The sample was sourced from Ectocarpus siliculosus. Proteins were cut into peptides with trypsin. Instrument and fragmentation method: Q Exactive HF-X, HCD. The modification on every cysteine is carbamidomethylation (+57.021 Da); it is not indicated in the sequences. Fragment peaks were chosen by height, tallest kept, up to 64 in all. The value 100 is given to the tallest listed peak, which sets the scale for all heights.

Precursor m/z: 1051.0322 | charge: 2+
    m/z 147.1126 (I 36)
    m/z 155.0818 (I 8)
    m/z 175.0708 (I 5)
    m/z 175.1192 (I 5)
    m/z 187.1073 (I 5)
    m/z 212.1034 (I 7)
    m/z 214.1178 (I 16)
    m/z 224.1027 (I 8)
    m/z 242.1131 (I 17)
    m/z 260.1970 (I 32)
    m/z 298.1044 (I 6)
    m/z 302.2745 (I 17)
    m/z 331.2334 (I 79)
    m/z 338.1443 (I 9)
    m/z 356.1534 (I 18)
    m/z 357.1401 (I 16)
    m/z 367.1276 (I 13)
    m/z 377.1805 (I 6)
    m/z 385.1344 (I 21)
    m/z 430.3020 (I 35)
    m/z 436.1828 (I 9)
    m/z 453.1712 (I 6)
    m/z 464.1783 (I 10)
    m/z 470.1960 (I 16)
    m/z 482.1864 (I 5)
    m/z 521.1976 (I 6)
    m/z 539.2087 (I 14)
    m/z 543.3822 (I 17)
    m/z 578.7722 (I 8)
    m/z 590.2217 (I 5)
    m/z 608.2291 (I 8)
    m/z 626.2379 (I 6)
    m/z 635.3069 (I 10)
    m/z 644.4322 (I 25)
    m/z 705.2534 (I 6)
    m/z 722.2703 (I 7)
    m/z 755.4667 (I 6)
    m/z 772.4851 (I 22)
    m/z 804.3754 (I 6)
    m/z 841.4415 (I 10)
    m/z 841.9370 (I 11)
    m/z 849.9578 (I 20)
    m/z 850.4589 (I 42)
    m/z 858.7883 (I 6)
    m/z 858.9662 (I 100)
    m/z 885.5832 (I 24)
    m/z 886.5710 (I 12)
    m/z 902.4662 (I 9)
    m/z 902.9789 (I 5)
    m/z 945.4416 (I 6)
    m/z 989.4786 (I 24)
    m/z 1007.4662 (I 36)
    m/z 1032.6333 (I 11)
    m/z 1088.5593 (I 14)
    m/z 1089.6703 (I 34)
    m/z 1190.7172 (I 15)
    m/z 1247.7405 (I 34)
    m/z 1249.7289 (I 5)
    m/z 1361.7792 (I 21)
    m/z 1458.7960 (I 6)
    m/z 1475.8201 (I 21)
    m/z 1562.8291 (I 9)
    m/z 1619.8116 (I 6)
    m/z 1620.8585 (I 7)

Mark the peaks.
{"858.9662": "y(17)++", "331.2334": "y(3)", "850.4589": "y(17)-NH3++", "147.1126": "y(1)", "430.3020": "y(4)", "1247.7405": "y(12)", "1089.6703": "y(10)", "260.1970": "y(2)", "644.4322": "y(6)", "885.5832": "y(8)", "772.4851": "y(7)", "1475.8201": "y(14)", "1361.7792": "y(13)", "385.1344": "b(4)", "849.9578": "y(17)-H2O++", "356.1534": "int(PGSN)", "543.3822": "y(5)", "242.1131": "int(SPG)", "357.1401": "a(4)", "470.1960": "int(PGSNN)", "1190.7172": "y(11)", "539.2087": "b(6)", "367.1276": "b(4)-H2O", "1032.6333": "y(9)", "464.1783": "b(5)-H2O", "902.4662": "y(18)++", "1562.8291": "y(15)", "608.2291": "b(7)-H2O", "155.0818": "a(2)", "224.1027": "int(SPG-H2O)", "722.2703": "b(8)-H2O", "1458.7960": "y(14)-NH3", "298.1044": "b(3)", "626.2379": "b(7)", "755.4667": "y(7)-NH3", "521.1976": "b(6)-H2O", "482.1864": "b(5)"}

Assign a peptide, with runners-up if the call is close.
(pyro)-QADSPGSNNGTGFLQTLVALK
Assignment confidence: confident

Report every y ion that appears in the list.
y1, y2, y3, y4, y5, y6, y7, y8, y9, y10, y11, y12, y13, y14, y15, y17 and y18.

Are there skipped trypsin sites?
No, none.

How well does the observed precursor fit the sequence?
The error is +0.5 ppm, given a calculated m/z of 1051.0317.

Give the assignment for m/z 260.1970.
The annotation at m/z 260.1970 is y(2), which stands for the last 2 residues (LK), charge 1+.